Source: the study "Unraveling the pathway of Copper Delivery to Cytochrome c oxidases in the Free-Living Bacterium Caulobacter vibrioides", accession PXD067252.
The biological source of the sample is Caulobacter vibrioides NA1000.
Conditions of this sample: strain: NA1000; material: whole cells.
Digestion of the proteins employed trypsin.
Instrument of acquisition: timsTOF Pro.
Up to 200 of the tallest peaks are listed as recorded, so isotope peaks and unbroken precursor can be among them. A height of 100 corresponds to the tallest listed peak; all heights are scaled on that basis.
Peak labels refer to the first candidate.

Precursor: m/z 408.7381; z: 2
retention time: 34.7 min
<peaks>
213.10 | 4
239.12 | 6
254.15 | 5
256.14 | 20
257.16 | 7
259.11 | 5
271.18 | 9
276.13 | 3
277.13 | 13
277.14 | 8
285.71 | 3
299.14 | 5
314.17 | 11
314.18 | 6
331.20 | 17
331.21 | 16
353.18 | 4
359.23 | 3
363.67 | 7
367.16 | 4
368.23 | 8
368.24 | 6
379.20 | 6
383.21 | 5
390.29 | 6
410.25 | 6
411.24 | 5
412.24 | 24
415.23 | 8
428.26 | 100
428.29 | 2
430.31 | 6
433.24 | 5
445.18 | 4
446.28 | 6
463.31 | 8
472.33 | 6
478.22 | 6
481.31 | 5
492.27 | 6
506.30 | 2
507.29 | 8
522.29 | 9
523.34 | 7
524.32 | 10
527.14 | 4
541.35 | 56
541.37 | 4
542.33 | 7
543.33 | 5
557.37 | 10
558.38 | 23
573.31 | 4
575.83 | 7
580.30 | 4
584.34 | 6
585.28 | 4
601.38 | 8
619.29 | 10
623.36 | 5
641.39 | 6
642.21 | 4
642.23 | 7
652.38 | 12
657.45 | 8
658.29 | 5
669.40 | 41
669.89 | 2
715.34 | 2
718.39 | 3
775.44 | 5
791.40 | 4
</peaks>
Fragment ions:
- y3 +GVR, 331.21
- y4 +P, 428.26
- y5 +I, 541.35
- y5++, 271.18
- y6 +Q, 669.40
- b2 +FQ, 276.13
- y2-NH3, 257.16
- y3-NH3, 314.18
- y4-NH3, 411.24
- y5-NH3, 524.32
- y6-NH3, 652.38
- b2-NH3, 259.11
- PGV internal, 254.15
Possible identities: {"FQIPGVR": "good"}
Modifications: none; Theoretical neutral mass: 815.4654 Da; Precursor error: -4.6 ppm; Explained intensity: 41%; Backbone bonds with an ion: 4 of 6; Protein's organism: Caulobacter vibrioides; Measured neutral mass: 815.462 Da; Order taken from the database: G5-R7